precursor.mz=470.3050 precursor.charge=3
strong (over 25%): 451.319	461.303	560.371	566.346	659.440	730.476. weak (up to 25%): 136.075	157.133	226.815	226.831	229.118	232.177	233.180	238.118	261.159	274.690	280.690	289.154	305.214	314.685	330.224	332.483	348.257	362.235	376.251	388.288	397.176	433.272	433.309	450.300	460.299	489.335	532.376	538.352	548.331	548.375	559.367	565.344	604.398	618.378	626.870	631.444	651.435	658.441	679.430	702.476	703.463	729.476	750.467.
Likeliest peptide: [TMTpro]-GVVVAIDK[TMTpro]
Est. probability: 0.99
Other candidates: none
Mods: a TMTpro tag on the N-terminus and a TMTpro tag on K8; Molecular formula: C52[13C]14H115N11[15N]4O17; Monoisotopic mass: 1407.8946 Da; Precursor error: -1.0 ppm; Matched intensity: 77%; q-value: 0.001; Order not fixed by the main ion series: none
Peak labels: 451.32 is y1; 566.35 is y2; 679.43 is y3; 750.47 is y4; 362.24 is b1; 461.30 is b2; 560.37 is b3; 659.44 is b4; 730.48 is b5; 548.33 is y2-18; 433.31 is a2; 532.38 is a3; 631.44 is a4; 229.12 is internal ID; 305.21 is cleaved tag

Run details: The digest was prepared with trypsin. These spectra were measured on Orbitrap Fusion Lumos.